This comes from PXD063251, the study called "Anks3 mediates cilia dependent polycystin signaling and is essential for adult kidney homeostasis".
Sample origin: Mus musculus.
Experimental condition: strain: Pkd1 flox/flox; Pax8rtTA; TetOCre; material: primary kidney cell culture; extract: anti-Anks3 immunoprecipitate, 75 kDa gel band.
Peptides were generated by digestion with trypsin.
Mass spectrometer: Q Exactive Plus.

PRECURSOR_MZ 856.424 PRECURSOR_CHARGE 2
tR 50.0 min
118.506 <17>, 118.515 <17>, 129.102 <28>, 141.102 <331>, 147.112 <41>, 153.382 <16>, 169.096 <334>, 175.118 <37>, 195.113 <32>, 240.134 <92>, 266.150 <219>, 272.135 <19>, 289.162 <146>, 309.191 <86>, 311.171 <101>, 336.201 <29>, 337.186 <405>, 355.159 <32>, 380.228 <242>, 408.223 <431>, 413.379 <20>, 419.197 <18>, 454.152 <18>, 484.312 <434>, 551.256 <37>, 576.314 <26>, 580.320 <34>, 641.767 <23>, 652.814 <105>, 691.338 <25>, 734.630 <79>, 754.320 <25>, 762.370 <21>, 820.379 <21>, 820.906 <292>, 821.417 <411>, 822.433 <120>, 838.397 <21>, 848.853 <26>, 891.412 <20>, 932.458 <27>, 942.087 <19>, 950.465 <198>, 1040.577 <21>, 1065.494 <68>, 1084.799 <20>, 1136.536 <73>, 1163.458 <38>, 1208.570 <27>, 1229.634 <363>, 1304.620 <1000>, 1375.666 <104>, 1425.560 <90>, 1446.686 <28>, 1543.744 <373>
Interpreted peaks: y1 at 175.12, y6 at 580.32, y9 at 821.42, y10 at 950.47, y11 at 1065.49, y12 at 1136.54, y14 at 1304.62, y14++ at 652.81, y15 at 1375.67, y16 at 1446.69, y17 at 1543.74, y18++ at 820.91, b2 at 169.10, b3 at 266.15, b4 at 337.19, b5 at 408.22, b7 at 576.31, b9 at 762.37, b10 at 891.41, y10-H2O at 932.46, a2 at 141.10, a4 at 309.19, a5 at 380.23, internal-PP at 195.11, internal-PAA at 240.13, internal-AAPA at 311.17, internal-PAAD at 355.16
Best match: APPAAPAADEPGSPGGPPR
Conf.: 99%
PTMs: none
Formula: C74H114N22O25
Theoretical neutral mass: 1710.8325 Da
Explained intensity: 74%
Cleavages seen: 11 of 18
Protein match: Isoform 2 of NHS-like protein 3 (Nhsl3, A2A7S8-2)
Location: 5-23
Precursor neutral mass: 1710.833 Da
Residues whose order the peaks leave open: P6-A7, P11-S13, P14-P18